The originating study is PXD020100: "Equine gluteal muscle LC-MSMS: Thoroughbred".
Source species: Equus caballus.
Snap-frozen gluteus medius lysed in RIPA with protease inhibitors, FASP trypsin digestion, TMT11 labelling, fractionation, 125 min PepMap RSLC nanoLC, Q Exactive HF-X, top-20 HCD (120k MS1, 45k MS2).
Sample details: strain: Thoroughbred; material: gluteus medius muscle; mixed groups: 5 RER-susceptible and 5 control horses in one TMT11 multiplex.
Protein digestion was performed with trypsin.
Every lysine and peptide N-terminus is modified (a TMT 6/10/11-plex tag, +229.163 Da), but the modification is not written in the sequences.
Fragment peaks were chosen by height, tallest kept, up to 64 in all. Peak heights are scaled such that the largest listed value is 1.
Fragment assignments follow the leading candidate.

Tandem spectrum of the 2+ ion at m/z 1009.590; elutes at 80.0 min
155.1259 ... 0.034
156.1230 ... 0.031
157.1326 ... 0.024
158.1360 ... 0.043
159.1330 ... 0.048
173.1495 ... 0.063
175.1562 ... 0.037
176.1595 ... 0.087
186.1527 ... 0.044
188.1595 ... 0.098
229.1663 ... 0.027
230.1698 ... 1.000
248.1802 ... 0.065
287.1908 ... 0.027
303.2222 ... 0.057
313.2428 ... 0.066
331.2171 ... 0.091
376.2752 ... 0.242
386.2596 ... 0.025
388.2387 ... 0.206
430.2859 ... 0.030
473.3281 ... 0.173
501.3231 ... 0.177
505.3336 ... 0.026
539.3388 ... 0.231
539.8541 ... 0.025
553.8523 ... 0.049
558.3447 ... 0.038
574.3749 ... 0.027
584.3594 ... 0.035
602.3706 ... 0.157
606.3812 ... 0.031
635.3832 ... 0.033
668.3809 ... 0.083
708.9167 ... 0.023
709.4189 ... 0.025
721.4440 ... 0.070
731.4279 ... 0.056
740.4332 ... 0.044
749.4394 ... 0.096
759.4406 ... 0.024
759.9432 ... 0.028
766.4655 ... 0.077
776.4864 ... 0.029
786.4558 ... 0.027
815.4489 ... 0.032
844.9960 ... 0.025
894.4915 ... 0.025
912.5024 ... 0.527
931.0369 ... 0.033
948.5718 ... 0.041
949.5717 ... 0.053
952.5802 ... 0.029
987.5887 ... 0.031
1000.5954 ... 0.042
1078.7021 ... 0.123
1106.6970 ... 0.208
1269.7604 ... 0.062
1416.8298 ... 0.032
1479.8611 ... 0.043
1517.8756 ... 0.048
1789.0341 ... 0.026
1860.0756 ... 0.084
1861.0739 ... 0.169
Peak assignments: 376.28: y1 +K; 539.34: y2 +Y; 668.38: y3 +E; 815.45: y4 +F; 912.50: y5 +P; 1269.76: y6 +K; 635.38: y6^2; 1416.83: y7 +F; 708.92: y7^2; 1517.88: y8 +T; 759.44: y8^2; 331.22: b1 +T; 388.24: b2 +G; 501.32: b3 +I; 602.37: b4 +T; 749.44: b5 +F; 1106.70: b6 +K; 553.85: b6^2; 1479.86: b9 +PFE; 740.43: b9^2; 894.49: y5-H2O; 584.36: b4-H2O; 731.43: b5-H2O; 303.22: a1; 473.33: a3; 574.37: a4; 721.44: a5; 1078.70: a6; 1000.60: prec-H2O^2; 505.33: internal FK; 606.38: internal TFK; 230.17: intact tag; 709.42: y7^2+i; 759.94: y8^2+i
Candidate: TGITFKPFEYK
Certainty: 0.99
Elemental formula: C89[13C]12H155N16[15N]3O23
Theoretical neutral mass: 2017.1857 Da
Explained intensity: 74%
Bonds covered: 10 of 10
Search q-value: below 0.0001
From protein: Myosin-binding protein C, fast-type (MYBPC2, A0A3Q2KR66)
Species: Equus caballus
Observed mass: 2017.165 Da